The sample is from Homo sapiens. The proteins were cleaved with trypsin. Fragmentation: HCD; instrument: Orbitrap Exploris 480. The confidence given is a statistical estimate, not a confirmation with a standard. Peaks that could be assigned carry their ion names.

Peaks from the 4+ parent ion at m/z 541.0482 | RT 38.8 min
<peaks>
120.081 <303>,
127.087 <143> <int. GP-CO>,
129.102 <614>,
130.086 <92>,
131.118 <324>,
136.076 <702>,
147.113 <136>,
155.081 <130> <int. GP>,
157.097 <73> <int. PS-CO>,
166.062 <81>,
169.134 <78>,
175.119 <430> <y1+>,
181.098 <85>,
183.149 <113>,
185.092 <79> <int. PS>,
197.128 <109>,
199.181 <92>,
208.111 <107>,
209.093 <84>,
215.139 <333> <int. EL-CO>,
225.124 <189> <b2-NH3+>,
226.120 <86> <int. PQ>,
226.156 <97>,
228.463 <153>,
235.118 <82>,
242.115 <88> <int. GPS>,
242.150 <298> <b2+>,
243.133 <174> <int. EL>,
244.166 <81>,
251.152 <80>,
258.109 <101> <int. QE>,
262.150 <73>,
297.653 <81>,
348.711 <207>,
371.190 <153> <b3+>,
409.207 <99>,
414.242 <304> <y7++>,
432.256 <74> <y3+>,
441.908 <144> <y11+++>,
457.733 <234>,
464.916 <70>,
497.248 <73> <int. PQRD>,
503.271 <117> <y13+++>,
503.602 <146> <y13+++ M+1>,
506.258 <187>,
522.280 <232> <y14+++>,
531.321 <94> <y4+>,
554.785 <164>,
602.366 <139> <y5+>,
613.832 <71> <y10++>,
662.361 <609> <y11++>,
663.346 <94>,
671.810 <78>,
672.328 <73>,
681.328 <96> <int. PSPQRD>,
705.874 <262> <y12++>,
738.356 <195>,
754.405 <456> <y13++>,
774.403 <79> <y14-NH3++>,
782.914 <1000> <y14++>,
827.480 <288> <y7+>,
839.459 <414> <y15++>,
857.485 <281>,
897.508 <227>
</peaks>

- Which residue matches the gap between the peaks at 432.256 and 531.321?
  That is a gap of 99.065, so it matches valine (V) (residue mass 99.068).

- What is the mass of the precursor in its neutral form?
  2160.164 Da, the result of (m/z minus 1.00728) times 4.

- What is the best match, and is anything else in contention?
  {"LQELLGPSPQRDPQAVKER": 0.99}